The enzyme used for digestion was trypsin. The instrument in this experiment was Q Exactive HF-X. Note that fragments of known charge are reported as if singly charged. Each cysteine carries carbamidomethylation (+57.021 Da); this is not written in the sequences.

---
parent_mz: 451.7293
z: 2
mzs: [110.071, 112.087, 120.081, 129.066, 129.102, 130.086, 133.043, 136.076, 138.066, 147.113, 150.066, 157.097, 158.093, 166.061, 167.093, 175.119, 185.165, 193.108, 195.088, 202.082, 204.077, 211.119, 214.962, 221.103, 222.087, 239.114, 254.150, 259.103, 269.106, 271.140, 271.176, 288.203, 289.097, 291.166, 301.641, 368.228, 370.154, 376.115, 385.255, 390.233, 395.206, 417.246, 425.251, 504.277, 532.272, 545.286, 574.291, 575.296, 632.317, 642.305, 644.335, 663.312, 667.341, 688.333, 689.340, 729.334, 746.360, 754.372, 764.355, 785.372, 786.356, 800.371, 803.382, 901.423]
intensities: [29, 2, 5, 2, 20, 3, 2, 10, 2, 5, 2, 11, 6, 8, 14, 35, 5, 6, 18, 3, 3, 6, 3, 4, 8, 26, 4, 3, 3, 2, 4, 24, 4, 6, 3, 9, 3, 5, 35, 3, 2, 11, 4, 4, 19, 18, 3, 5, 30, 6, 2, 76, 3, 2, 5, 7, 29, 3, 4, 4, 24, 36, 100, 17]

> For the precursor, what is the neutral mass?
Subtract 1.00728 from the m/z and multiply the result by 2: 901.444 Da.

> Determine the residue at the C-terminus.
The residue is arginine (R).

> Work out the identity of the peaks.
175.119 y1 +R | 288.203 y2 +I | 385.255 y3 +P | 545.286 y4 +C | 632.317 y5 +S | 746.360 y6 +N | 803.382 y7 +G | 157.097 b2 +VG | 271.140 b3 +N | 158.093 y1-NH3 | 271.176 y2-NH3 | 368.228 y3-NH3 | 729.334 y6-NH3 | 785.372 y7-H2O | 786.356 y7-NH3 | 129.102 a2 | 202.082 internal NS | 259.103 internal GNS | 112.087 immonium R-NH3 | 133.043 immonium C(cam)

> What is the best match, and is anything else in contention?
VGNSCPIR (99%)

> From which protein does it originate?
Fibrinogen like 2 L homeolog precursor (fgl2.L, Q5U565), residues 30 to 37 (other genes whose proteins hold it: 1).

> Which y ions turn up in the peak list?
y1, y2, y3, y4, y5, y6 and y7.